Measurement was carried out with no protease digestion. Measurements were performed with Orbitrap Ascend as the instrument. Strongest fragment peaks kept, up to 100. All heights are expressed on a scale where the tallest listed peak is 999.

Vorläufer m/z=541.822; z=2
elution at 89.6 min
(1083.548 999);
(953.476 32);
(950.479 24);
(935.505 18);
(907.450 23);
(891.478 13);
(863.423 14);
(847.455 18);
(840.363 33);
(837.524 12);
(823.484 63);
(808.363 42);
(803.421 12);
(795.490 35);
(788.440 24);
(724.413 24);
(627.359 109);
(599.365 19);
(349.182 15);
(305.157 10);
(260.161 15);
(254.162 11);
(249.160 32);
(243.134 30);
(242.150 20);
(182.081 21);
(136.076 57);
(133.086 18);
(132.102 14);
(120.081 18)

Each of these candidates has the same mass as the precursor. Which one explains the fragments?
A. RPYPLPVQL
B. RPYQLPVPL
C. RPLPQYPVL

A, RPYPLPVQL. Matched b and y ion counts: 6 for A, 2 for B and 2 for C.

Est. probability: 99%
What each peak is:
132.102,y(1) +L
260.161,y(2) +Q
254.162,b(2) +RP
627.359,b(5) +YPL
724.413,b(6) +P
823.484,b(7) +V
242.150,y(2)-H2O
243.134,y(2)-NH3
599.365,a(5)
795.490,a(7)
136.076,imm. Y